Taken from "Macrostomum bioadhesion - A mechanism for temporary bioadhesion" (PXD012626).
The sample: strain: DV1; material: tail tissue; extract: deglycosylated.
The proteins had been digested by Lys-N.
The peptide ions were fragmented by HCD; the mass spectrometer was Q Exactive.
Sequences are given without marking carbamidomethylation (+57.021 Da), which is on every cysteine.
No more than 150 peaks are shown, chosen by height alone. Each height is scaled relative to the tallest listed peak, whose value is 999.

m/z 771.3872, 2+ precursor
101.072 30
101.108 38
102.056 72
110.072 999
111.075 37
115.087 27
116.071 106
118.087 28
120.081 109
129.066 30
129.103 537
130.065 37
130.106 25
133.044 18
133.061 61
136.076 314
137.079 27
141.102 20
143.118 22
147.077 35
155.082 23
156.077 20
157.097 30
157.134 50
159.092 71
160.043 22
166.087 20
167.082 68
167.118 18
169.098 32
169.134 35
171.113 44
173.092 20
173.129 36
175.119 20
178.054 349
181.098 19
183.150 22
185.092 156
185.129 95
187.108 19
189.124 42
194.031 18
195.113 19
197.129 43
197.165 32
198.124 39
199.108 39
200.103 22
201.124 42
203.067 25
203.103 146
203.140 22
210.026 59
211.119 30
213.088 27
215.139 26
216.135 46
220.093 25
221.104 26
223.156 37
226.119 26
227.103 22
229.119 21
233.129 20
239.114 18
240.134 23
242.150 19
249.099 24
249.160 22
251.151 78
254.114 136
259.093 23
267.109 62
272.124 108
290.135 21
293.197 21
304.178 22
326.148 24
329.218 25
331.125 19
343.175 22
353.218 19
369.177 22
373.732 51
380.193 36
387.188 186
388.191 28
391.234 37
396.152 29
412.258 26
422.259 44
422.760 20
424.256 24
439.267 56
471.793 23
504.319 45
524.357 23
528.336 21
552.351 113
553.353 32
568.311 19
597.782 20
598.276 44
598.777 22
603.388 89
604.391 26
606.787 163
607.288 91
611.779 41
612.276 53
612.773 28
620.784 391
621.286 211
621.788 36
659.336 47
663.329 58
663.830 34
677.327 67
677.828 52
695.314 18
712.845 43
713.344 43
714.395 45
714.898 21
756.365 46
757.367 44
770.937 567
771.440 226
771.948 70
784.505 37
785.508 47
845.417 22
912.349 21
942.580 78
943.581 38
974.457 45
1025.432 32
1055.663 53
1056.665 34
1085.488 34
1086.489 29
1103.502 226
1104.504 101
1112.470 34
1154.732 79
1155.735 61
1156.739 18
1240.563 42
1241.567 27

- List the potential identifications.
  KSLTNDWEEHLAV
ID confidence: 0.99

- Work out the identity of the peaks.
  a(1) = 101.11 | imm. E = 102.06 | imm. H = 110.07 | imm. H M+1 = 111.08 | y(1) = 118.09 | imm. W = 159.09 | y(2)-H2O = 171.11 | y(2) = 189.12 | b(2)-H2O = 198.12 | b(2)-NH3 = 199.11 | b(2) = 216.14 | b(3) = 329.22 | TND internal = 331.13 | EHL internal = 380.19 | EEH internal = 396.15 | b(4)-H2O = 412.26 | y(4) = 439.27 | y(5) = 568.31 | y(10)-H2O++ = 598.28 | y(10)-H2O++ M+1 = 598.78 | b(10)-H2O++ = 611.78 | b(10)-NH3++ = 612.28 | b(10)-NH3++ M+1 = 612.77 | b(10)++ = 620.78 | b(10)++ M+1 = 621.29 | b(10)++ M+2 = 621.79 | b(6) = 659.34 | b(11)++ = 677.33 | b(11)++ M+1 = 677.83 | b(12)++ = 712.85 | b(12)++ M+1 = 713.34 | b(7) = 845.42 | b(8) = 974.46 | b(9)-H2O = 1085.49 | b(9)-H2O M+1 = 1086.49 | b(9) = 1103.50 | b(9) M+1 = 1104.50 | b(10) = 1240.56 | b(10) M+1 = 1241.57

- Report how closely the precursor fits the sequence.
  Computed m/z 771.3834, giving +5.0 ppm error.

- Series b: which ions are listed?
  b2, b3, b6, b7, b8, b9, b10, b11 and b12.

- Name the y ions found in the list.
  y1, y2, y4 and y5.